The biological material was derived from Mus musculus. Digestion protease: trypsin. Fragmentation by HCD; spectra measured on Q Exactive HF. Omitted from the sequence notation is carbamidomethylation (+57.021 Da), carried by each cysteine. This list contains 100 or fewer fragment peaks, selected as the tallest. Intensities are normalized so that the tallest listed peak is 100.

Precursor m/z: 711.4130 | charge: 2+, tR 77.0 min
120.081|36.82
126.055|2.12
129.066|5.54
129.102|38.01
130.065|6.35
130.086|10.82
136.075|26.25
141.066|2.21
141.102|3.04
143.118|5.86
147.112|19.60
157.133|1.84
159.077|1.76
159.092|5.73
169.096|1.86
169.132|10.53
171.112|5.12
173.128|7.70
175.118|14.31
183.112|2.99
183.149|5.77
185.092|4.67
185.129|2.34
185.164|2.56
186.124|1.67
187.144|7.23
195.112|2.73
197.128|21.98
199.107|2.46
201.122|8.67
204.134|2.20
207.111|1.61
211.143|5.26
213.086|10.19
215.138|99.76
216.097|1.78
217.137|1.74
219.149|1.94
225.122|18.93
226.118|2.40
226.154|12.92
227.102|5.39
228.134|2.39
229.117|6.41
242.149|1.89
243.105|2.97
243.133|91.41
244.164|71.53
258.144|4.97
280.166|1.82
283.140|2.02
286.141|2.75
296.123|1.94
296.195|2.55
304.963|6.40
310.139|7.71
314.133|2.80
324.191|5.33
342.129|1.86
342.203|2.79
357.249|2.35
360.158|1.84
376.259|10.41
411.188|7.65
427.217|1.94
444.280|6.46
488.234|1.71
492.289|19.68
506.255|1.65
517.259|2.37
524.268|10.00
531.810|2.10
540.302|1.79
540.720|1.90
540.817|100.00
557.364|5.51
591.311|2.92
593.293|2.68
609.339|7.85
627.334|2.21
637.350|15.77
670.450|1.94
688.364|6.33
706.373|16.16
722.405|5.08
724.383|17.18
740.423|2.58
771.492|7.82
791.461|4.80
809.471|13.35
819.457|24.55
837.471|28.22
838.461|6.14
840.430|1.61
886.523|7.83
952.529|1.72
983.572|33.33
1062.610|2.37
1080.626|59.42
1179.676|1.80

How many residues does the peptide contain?
13 amino acid residues.

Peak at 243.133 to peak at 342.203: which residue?
The step is 99.070; valine (V) has residue mass 99.068 and matches it.

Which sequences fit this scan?
ELVPPDTLLSLPK, probability 99%

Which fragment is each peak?
y1 147.11
y2 244.16
y3 357.25
y4 444.28
y5 557.36
y6 670.45
y7 771.49
y8 886.52
y9 983.57
y9++ 492.29
y10 1080.63
y10++ 540.82
b2 243.13
b3 342.20
y1-H2O 129.10
y1-NH3 130.09
y2-H2O 226.15
y10-H2O 1062.61
y10-H2O++ 531.81
b2-H2O 225.12
b3-H2O 324.19
a2 215.14
VP-CO internal 169.13
LS-CO internal 173.13
LS-H2O internal 183.11
LP-CO internal 183.15
PD-CO internal 185.09
PP internal 195.11
VP internal 197.13
LS internal 201.12
LP internal 211.14
PD internal 213.09
PDT-H2O internal 296.12
PPD internal 310.14
PDT internal 314.13
PPDT internal 411.19
PDTL internal 427.22
PPDTL internal 524.27
PDTLL internal 540.30
PDTLLS internal 627.33
PPDTLL internal 637.35

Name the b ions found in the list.
b2 and b3.

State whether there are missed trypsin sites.
The peptide contains none.

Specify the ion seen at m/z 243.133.
The peak at m/z 243.133 is assigned to b2, which represents the first 2 residues (EL), charge 1+.